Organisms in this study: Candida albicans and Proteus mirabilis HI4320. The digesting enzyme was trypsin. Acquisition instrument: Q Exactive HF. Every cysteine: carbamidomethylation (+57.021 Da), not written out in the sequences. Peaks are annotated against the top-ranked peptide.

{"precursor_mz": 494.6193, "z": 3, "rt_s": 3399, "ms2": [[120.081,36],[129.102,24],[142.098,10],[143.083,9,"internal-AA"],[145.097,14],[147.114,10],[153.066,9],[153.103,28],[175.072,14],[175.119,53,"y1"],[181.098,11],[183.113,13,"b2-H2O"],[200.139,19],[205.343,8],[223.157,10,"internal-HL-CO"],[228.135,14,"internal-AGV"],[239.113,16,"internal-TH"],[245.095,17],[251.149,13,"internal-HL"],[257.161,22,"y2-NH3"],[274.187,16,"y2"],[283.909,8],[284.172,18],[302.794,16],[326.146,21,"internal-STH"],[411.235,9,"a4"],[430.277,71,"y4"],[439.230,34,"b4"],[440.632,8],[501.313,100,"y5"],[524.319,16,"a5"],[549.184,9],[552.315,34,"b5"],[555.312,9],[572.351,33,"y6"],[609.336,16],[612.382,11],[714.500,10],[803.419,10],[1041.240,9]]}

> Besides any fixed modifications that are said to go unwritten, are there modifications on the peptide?
None to report.

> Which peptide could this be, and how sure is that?
ISTHLLGSTAAGVVR (very high)

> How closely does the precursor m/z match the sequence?
By calculation the m/z is 494.6193, which means an error of -0.1 ppm.